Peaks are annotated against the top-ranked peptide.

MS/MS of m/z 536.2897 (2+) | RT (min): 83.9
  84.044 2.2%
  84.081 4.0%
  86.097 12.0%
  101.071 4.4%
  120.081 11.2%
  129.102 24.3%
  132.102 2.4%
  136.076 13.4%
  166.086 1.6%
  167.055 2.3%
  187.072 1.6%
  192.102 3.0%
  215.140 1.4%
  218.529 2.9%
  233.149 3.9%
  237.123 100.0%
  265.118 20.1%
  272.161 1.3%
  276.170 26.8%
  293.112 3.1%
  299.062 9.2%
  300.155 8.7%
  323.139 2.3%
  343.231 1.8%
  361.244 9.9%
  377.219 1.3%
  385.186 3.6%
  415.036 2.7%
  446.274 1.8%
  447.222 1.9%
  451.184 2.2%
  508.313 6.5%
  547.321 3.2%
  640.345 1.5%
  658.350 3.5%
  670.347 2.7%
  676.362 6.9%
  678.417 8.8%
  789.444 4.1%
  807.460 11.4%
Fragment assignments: 84.044 immonium E-18 | 84.081 immonium K-17 | 86.097 immonium L/I | 120.081 immonium F | 132.102 y1 | 136.076 immonium Y | 187.072 internal EG | 215.140 y2-18 | 233.149 y2 | 237.123 a2 | 265.118 b2 | 276.170 internal FK | 293.112 internal YE | 300.155 internal EGI | 343.231 y3-18 | 361.244 y3 | 377.219 internal FKT | 446.274 internal GIFK | 447.222 internal EGIF | 451.184 b4 | 508.313 y4 | 678.417 y6 | 789.444 y7-18 | 807.460 y7
Best hit: TYEGIFKTL
Confidence: 99%
PTMs: none | Chemical formula: C51H78N10O15 | Calculated monoisotopic mass: 1070.5648 Da | Precursor error: +0.0 ppm | Explained intensity: 78% | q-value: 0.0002 | From protein: Ataxin-2-like protein (ATXN2L, Q8WWM7) | Location: 144-152 | Observed mass: 1070.565 Da | Order not shown by the fragments: T1-Y2

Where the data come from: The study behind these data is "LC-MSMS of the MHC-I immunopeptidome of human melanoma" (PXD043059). Sample: Homo sapiens. Recorded for this sample: extract: MHC class I immunoprecipitated peptides. No enzymatic digestion preceded the measurement of these peptides. Mass spectrometer: orbitrap.